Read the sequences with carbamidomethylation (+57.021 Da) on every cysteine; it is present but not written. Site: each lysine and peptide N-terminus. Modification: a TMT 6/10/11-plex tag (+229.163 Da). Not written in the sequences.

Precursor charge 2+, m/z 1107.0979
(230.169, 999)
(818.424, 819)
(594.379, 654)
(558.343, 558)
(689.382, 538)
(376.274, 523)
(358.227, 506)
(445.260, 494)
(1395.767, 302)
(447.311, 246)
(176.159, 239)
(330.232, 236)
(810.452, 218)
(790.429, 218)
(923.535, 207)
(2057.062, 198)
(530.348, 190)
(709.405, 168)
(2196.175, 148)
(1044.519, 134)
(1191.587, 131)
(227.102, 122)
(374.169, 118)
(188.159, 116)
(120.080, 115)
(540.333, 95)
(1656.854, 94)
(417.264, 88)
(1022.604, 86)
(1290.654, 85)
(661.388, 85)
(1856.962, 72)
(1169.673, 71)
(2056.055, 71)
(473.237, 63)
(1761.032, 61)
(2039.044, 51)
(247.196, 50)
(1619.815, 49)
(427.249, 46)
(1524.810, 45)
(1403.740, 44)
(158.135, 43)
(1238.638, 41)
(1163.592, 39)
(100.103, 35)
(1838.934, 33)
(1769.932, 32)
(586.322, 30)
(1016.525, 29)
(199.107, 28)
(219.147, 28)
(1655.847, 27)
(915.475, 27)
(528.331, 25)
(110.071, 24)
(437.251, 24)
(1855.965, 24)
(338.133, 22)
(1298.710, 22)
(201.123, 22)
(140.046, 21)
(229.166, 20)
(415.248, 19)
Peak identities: 376.274: y1 +K | 447.311: y2 +A | 594.379: y3 +F | 709.405: y4 +D | 810.452: y5 +T | 923.535: y6 +L | 1022.604: y7 +V | 1169.673: y8 +F | 1298.710: y9 +E | 1395.767: y10 +P | 1524.810: y11 +E | 1655.847: y12 +M | 1855.965: y14 +SL | 358.227: b1 +Q | 445.260: b2 +S | 558.343: b3 +L | 689.382: b4 +M | 818.424: b5 +E | 915.475: b6 +P | 1044.519: b7 +E | 1191.587: b8 +F | 1290.654: b9 +V | 1403.740: b10 +L | 1619.815: b12 +TD | 1838.934: y14-NH3 | 427.249: b2-H2O | 540.333: b3-H2O | 330.232: a1 | 417.264: a2 | 530.348: a3 | 661.388: a4 | 790.429: a5 | 1016.525: a7 | 1163.592: a8 | 199.107: internal EP-CO | 201.123: internal SL | 227.102: internal EP | 374.169: internal PEF | 473.237: internal PEFV | 586.322: internal PEFVL | 120.080: F immonium | 230.169: tag ion
Best candidate: QSLMEPEFVLTDFAK (firm)
Mods: only the fixed ones
Elemental formula: C96[13C]8H163N19[15N]2O29S
Theoretical neutral mass: 2212.1855 Da
Matched intensity: 86%
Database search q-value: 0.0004
Source protein: E1 ubiquitin-activating enzyme (NEMVEDRAFT_v1g129964, A7SSG6)
Position in protein: 261-275
Species: Nematostella vectensis
Observed mass: 2212.181 Da
Order not fixed by the main ion series: none

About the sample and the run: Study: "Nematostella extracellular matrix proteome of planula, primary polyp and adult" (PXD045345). In terms of species, the sample is from Nematostella vectensis. Recorded for this sample: material: decellularized mesoglea (extracellular matrix). Protein digestion was performed with trypsin. Measurements were performed with Q Exactive as the instrument.